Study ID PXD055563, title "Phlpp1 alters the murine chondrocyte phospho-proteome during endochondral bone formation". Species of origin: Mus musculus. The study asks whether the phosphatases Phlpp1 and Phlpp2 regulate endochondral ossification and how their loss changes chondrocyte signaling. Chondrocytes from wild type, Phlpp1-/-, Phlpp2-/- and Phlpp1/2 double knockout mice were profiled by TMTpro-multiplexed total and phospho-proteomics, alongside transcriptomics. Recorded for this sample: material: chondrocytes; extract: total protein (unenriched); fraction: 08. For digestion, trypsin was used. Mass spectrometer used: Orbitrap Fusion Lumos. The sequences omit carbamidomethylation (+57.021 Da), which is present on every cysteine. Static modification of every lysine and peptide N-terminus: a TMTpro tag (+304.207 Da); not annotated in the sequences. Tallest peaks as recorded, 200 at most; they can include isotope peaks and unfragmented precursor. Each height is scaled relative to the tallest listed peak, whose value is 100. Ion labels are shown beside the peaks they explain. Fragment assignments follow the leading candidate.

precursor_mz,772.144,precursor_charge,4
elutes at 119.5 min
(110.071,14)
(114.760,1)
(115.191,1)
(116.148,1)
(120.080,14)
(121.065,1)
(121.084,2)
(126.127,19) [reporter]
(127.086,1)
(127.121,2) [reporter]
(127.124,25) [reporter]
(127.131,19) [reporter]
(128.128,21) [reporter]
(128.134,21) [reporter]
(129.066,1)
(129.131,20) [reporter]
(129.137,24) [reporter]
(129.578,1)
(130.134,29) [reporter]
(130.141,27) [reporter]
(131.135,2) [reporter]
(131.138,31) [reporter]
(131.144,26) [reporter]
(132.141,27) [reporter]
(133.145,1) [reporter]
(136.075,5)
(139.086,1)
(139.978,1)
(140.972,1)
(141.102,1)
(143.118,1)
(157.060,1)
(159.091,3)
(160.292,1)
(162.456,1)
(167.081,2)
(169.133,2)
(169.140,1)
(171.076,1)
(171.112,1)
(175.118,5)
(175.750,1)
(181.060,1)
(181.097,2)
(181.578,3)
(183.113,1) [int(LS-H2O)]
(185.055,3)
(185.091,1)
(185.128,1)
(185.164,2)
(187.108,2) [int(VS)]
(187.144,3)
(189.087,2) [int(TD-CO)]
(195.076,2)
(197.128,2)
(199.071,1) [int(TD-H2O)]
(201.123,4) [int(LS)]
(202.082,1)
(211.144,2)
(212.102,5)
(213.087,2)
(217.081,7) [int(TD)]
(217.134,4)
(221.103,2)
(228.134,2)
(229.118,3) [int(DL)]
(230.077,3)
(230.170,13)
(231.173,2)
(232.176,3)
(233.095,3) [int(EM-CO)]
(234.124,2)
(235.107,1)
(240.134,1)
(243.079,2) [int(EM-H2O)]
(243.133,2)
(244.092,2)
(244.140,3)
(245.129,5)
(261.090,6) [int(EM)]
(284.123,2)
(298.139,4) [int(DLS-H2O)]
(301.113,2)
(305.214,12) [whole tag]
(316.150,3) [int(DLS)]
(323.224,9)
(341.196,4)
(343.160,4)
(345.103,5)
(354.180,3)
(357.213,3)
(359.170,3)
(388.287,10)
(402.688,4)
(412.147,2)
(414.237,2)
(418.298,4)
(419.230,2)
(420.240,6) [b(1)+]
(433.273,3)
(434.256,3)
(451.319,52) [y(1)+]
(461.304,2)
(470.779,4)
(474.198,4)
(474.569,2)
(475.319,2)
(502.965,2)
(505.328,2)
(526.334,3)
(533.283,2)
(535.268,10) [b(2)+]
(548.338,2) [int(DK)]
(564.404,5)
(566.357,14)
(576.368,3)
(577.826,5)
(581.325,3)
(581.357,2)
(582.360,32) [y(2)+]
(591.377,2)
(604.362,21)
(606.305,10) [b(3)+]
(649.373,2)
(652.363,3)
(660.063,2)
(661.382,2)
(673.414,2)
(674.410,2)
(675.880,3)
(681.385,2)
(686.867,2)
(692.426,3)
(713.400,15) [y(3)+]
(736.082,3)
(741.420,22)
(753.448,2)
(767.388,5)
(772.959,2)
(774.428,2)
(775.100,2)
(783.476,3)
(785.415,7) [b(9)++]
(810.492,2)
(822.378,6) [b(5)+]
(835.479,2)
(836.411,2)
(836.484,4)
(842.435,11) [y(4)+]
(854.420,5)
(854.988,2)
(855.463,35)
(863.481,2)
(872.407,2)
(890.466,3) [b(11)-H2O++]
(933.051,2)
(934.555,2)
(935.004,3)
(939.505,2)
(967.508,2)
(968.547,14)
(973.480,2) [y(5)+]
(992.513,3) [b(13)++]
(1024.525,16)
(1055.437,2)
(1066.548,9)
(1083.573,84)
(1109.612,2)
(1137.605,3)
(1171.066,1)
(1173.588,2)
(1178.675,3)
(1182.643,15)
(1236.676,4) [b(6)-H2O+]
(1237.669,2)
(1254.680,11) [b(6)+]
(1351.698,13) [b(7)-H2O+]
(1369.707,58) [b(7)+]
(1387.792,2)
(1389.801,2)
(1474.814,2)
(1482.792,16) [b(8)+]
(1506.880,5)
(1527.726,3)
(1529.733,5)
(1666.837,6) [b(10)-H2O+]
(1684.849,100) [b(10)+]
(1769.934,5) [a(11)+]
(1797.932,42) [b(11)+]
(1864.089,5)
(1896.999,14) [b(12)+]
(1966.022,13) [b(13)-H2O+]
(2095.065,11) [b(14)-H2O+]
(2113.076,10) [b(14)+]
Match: DDATDKDLSDLVSEMEMMK
Confidence in the match: 99%
Other contenders: none
Intensity explained: 57%; Bond coverage: 17 of 18; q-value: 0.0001; Source protein: Fibroblast growth factor receptor 3 (Fgfr3, Q61851); Protein's organism: Mus musculus; Neutral mass: 3084.547 Da